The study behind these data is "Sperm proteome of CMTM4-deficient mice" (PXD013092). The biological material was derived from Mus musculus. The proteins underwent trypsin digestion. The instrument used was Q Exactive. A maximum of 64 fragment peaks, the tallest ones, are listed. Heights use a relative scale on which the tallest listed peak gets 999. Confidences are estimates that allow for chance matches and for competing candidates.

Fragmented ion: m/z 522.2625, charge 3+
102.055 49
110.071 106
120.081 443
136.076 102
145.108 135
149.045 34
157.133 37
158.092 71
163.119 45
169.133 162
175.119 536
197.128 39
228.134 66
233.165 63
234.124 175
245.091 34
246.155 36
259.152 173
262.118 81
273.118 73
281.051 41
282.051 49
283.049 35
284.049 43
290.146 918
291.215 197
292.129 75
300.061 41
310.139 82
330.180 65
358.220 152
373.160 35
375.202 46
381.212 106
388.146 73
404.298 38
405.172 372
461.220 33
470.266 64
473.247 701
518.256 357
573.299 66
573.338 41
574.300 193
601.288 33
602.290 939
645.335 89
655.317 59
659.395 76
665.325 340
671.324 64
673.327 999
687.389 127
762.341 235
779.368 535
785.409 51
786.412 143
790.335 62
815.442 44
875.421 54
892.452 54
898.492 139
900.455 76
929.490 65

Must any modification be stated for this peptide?
Yes, the peptide is modified: an iTRAQ 4-plex tag on the N-terminus and deamidation on N10.

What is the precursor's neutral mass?
1563.766 Da, obtained as 3 × (m/z − 1.00728).

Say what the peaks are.
175.119: y1 +R; 290.146: y2 +D; 405.172: y3 +N[+0.9840]; 518.256: y4 +I; 665.325: y5 +F; 779.368: y6 +N; 892.452: y7 +I; 259.152: b1 +[+144.1021]-N; 358.220: b2 +V; 473.247: b3 +D; 602.290: b4 +E; 673.327: b5 +A; 786.412: b6 +I; 900.455: b7 +N; 158.092: y1-NH3; 273.118: y2-NH3; 388.146: y3-NH3; 762.341: y6-NH3; 875.421: y7-NH3; 655.317: b5-H2O; 645.335: a5; 228.134: internal-IN; 234.124: internal-NF-CO; 262.118: internal-NF; 375.202: internal-INF; 102.055: E immonium; 120.081: F immonium; 145.108: cleaved tag

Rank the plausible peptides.
[+144.1021]-NVDEAINFIN[+0.9840]DR - firm, 99%

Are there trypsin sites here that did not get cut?
No, none.